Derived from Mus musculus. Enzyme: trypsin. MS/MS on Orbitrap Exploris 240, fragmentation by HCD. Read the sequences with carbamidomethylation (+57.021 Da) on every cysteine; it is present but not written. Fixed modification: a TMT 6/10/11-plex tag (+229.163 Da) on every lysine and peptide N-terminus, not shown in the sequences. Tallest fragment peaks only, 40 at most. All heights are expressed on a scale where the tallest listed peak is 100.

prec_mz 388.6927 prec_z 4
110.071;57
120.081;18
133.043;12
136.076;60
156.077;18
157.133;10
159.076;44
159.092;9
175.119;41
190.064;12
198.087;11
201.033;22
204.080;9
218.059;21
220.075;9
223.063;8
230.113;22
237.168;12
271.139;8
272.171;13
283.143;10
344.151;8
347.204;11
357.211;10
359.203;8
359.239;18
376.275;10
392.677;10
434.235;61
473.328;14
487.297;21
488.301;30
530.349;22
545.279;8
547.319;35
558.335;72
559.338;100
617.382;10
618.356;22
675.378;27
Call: HGHDHGHWSPR, probability 90%
PTMs: only the fixed ones; Elemental formula: C65[13C]4H95N24[15N]O17; Monoisotopic mass: 1550.7442 Da; Cleavages seen: 4 of 10; Taxon: Mus musculus; Order taken from the database: H1-H7
Peak identities: 110.071 -> H immonium; 159.092 -> W immonium; 175.119 -> y1+; 272.171 -> y2+; 359.203 -> y3+; 545.279 -> y4+